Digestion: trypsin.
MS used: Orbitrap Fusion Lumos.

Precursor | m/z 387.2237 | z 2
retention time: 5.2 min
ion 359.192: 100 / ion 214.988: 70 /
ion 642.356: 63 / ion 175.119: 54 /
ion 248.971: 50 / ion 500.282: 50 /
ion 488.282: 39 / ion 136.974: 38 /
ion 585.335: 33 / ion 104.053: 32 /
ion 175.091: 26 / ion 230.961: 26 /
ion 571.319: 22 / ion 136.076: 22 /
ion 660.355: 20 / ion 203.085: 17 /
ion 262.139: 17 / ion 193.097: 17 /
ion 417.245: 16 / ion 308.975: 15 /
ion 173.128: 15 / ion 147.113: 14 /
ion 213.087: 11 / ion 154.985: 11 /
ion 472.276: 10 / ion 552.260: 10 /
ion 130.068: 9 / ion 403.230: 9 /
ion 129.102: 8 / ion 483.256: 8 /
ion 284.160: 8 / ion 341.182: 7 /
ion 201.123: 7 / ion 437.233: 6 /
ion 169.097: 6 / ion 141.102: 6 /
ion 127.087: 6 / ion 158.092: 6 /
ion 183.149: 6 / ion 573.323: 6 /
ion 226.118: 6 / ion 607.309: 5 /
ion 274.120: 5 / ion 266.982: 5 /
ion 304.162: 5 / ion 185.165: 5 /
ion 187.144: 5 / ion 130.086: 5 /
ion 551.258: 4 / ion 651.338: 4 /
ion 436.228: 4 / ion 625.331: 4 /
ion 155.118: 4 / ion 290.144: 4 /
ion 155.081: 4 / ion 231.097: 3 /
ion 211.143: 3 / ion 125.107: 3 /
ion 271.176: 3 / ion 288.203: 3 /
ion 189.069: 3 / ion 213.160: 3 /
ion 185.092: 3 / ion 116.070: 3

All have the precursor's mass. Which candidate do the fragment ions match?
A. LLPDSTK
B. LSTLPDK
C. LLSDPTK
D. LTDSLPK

(B)
The matched b and y ions number 2 for A, 7 for B, 2 for C and 2 for D.

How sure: near certain
Assignments:
147.113,y1
262.139,y2
359.192,y3
472.276,y4
573.323,y5
660.355,y6
201.123,b2
129.102,y1-H2O
130.086,y1-NH3
341.182,y3-H2O
284.160,b3-H2O
173.128,a2